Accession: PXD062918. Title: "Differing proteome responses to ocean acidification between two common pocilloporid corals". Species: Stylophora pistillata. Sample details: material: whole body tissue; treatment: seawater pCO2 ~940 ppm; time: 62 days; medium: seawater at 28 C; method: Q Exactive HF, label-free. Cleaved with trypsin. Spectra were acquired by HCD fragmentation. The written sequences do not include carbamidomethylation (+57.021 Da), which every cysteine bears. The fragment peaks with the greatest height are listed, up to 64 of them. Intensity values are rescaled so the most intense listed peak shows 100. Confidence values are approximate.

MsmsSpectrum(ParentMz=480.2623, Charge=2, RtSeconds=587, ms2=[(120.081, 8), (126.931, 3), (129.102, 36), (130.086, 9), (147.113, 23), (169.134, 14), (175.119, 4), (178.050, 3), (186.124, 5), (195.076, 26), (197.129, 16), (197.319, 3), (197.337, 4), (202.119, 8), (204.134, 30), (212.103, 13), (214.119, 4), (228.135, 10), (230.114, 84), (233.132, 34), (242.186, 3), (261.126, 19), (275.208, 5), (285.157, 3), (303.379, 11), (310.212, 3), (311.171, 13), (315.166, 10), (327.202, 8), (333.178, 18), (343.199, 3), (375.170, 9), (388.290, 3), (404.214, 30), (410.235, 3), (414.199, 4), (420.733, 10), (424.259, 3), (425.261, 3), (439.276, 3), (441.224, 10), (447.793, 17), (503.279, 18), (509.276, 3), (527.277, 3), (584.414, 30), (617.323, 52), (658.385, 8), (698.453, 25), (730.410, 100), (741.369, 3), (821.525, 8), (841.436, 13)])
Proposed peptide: TQINVAEGK
Est. probability: 0.99
Other possibilities: n/a
Mods: none | Formula: C40H70N12O15 | Monoisotopic mass: 958.5084 Da | Precursor error: +1.8 ppm | Bonds covered: 7 of 8 | From protein: Pyruvate carboxylase (PC, A0A2B4T180) | Residues: 359-367 | Organism: Stylophora pistillata | Observed mass: 958.510 Da | Order taken from the database: T1-Q2
Labelled peaks:
y1-H2O 129.102
y1-NH3 130.086
y1 147.113
y2-H2O 186.124
a2 202.119
y2 204.134
b2-H2O 212.103
int NV 214.119
int IN 228.135
b2 230.114
int NVA 285.157
y3-H2O 315.166
int INV 327.202
y3 333.178
b3 343.199
y4 404.214
int NVAE 414.199
y8-H2O++ 420.733
y5 503.279
y6 617.323
y7 730.410
y8-NH3 841.436